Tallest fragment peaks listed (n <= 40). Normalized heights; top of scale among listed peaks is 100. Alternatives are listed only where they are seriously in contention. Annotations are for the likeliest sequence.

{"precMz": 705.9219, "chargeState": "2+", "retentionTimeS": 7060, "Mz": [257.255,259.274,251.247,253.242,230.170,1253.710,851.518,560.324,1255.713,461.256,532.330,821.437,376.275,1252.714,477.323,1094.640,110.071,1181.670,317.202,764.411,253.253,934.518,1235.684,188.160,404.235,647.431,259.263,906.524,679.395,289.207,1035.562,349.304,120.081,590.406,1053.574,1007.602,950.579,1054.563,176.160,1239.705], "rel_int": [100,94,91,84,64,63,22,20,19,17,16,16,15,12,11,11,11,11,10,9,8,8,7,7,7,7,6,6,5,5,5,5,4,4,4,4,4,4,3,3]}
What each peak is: 376.275 = y1, 477.323 = y2, 590.406 = y3, 647.431 = y4, 851.518 = y6, 950.579 = y7, 1007.602 = y8, 1094.640 = y9, 317.202 = b1, 404.235 = b2, 461.256 = b3, 560.324 = b4, 764.411 = b6, 821.437 = b7, 934.518 = b8, 1035.562 = b9, 289.207 = a1, 532.330 = a4, 906.524 = a8, 120.081 = immonium F, 230.170 = whole tag
Candidate: [+229.1629]-SSGVFGGLTK[+229.1629]
Assignment confidence: 0.99
Mods: a TMT 6/10/11-plex tag on the N-terminus and a TMT 6/10/11-plex tag on K10
Theoretical neutral mass: 1409.8284 Da
Mass error: +0.6 ppm
Bond coverage: 8 of 9
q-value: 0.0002
From protein: Receptor-interacting serine/threonine-protein kinase 1 (MGAL_10B040088, A0A8B6D6Q9)
Residues: 905-914
Observed mass: 1409.829 Da
Order taken from the database: F5-G6

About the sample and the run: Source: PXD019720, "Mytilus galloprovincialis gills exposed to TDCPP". Organism(s): Mytilus galloprovincialis. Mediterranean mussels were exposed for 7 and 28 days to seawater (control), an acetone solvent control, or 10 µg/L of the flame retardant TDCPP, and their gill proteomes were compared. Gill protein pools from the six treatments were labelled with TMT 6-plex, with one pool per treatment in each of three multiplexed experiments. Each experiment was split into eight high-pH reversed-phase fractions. Experimental condition: run type: fraction series; material: gills; mixed conditions: control, solvent control (acetone) and TDCPP 10 µg/L at 7 and 28 days; extract: high pH reversed-phase peptide fraction; fraction: fraction 7. The protein sample was treated with trypsin for digestion. Instrument used: LTQ Orbitrap Elite.